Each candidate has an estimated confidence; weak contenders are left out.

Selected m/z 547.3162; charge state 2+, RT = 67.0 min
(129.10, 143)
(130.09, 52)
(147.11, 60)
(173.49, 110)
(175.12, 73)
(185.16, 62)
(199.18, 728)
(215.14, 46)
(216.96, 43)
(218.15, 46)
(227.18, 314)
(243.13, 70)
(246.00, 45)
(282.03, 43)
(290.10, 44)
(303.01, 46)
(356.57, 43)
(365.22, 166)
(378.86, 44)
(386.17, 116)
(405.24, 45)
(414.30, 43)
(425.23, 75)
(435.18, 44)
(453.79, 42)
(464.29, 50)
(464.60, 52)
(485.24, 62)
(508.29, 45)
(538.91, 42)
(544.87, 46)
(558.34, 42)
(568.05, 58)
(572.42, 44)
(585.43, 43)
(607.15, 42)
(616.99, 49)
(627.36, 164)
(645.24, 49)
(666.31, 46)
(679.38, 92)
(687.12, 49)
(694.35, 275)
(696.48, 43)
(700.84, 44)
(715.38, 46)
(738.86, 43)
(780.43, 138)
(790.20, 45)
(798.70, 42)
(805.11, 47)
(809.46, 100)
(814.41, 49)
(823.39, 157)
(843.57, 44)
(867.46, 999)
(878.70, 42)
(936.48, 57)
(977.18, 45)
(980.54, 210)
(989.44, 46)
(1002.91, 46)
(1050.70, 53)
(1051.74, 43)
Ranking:
1) ILSTNTVFAK	99%
Chemical formula: C50H84N12O15; Calculated monoisotopic mass: 1092.6179 Da; Backbone bonds with an ion: 8 of 9; Protein match: non-specific serine/threonine protein kinase (CHLRE_05g232750v5, Q6UPR2)
Assignments:
| m/z | ion |
|---|---|
| 129.10 | y1-18 |
| 130.09 | y1-17 |
| 147.11 | y1 |
| 199.18 | a2 |
| 218.15 | y2 |
| 227.18 | b2 |
| 365.22 | y3 |
| 425.23 | y8-18^2+ |
| 464.29 | y4 |
| 679.38 | y6 |
| 780.43 | y7 |
| 867.46 | y8 |
| 980.54 | y9 |

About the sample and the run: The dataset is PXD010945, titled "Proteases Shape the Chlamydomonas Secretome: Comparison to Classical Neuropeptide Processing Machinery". The sample derives from Chlamydomonas reinhardtii. Conditions of this sample: material: soluble secretome of mating gametes; extract: SDS-PAGE gel slice, tryptic digest. Enzyme: trypsin. Data were collected on Orbitrap Fusion.